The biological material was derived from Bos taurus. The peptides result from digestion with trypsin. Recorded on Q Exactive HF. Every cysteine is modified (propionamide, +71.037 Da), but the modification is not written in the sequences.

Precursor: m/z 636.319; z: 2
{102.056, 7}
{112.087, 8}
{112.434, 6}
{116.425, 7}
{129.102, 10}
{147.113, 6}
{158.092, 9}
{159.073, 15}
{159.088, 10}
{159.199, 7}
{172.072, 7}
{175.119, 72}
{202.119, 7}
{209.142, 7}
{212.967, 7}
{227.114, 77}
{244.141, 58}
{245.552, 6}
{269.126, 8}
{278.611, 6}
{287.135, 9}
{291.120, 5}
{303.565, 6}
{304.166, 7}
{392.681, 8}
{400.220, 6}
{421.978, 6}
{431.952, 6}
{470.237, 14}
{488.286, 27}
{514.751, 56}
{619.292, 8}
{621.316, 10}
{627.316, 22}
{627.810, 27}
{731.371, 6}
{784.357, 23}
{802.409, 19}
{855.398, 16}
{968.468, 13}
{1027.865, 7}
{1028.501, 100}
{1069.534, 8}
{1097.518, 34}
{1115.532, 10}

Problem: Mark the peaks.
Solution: y1 +R = 175.119 | y2 +E = 304.166 | y4 +AL = 488.286 | y6 +NE = 731.371 | y7 +A = 802.409 | y9 +PE = 1028.501 | y9 2+ = 514.751 | b2 +SR = 244.141 | b4 +PE = 470.237 | b7 +ANE = 784.357 | b7 2+ = 392.681 | b8 +A = 855.398 | b9 +L = 968.468 | b10 +E = 1097.518 | y1-NH3 = 158.092 | y2-NH3 = 287.135 | y3-NH3 = 400.220 | b2-NH3 = 227.114 | a10 = 1069.534 | precursor-H2O 2+ = 627.316 | precursor-NH3 2+ = 627.810 | immonium E = 102.056 | immonium R-NH3 = 112.087

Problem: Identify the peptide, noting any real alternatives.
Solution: SRPEANEALER, probability 99%